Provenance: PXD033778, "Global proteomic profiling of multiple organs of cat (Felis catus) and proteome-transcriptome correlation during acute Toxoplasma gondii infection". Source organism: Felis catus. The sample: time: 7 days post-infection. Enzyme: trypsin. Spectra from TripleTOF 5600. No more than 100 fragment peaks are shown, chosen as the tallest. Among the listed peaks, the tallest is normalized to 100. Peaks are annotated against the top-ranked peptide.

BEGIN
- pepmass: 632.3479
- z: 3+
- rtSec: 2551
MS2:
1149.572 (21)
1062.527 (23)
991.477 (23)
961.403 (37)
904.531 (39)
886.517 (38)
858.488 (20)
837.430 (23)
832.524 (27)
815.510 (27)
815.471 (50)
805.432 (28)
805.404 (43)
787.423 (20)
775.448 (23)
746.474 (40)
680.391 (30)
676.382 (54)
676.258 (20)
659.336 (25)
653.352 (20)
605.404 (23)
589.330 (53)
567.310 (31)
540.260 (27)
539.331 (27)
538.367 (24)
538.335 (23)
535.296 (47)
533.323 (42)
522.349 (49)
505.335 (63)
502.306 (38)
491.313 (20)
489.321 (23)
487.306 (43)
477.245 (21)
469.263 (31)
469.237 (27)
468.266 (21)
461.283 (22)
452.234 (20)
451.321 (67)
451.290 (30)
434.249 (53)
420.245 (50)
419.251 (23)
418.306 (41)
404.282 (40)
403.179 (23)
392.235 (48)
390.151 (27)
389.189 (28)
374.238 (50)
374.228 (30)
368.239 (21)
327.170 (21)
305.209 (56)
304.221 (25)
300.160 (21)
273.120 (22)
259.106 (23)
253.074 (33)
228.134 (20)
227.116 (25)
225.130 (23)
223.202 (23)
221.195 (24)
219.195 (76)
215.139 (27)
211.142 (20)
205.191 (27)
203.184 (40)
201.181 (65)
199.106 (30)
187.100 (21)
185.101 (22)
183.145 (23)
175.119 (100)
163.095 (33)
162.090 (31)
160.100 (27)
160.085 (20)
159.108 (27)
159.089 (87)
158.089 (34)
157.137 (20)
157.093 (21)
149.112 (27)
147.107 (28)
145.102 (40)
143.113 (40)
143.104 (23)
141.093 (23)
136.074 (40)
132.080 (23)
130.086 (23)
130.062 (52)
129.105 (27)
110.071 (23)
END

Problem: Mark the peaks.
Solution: {"y1": 175.119, "y4": 502.306, "y5": 589.330, "y7": 805.404, "y8": 991.477, "y9": 1062.527, "y10": 1149.572, "b2": 505.335, "b4": 746.474, "b6": 904.531, "y2-NH3": 273.120, "y6-NH3": 659.336, "b6-H2O": 886.517, "a3": 605.404, "imm(W)": 159.089}

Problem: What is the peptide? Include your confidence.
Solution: (+304.21)-SLQLSAWESSIVDR
Match confidence: very strong, 99%

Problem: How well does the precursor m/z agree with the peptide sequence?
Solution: Using the theoretical m/z of 632.3440, one obtains an error of +6.1 ppm.

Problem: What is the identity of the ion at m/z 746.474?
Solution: The peak at m/z 746.474 is the ion b4, which here means the first 4 residues (SLQL), charge 1+.